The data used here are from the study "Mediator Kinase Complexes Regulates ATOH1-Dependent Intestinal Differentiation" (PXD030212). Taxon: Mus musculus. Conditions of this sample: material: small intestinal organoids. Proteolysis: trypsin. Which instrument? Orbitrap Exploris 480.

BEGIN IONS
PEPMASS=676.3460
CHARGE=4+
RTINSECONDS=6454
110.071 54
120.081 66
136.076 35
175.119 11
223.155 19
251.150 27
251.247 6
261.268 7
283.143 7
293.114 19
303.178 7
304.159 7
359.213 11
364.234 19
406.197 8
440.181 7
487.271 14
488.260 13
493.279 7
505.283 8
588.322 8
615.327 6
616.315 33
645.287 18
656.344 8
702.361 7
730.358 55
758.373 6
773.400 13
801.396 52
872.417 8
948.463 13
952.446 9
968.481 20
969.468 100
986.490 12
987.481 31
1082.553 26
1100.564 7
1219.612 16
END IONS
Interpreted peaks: y(1) +R at 175.119, y(2) +Q at 303.178, y(8) at 986.490, b(1) +[TMT6plex]-E at 359.213, b(2) +Q at 487.271, b(3) +Q[Deamidated] at 616.315, b(4) +N at 730.358, b(5) +A at 801.396, b(6) +F at 948.463, y(5)-17 at 645.287, y(6)-17 at 758.373, y(7)-17 at 872.417, y(8)-18 at 968.481, y(8)-17 at 969.468, y(9)-17 at 1082.553, y(10)-17 at 1219.612, a(3) at 588.322, a(4) at 702.361, a(5) at 773.400, internal LH-28 at 223.155, internal LH at 251.150, internal YE at 293.114, internal ILH at 364.234, internal YEI at 406.197, internal FYE at 440.181, internal EILH at 493.279, Imm-H at 110.071, Imm-F at 120.081, Imm-Y at 136.076
Best match: [TMT6plex]-EQQ[Deamidated]NAFYEILHLPNLTEEQR [tentative] or [TMT6plex]-EQ[Deamidated]QNAFYEILHLPNLTEEQR [doubtful] or [TMT6plex]-EQQN[Deamidated]AFYEILHLPNLTEEQR [doubtful]
Protein: Immunoglobulin G-binding protein A (spa, P38507) | Protein positions: 277-296 | Species: Staphylococcus aureus | Measured neutral mass: 2701.355 Da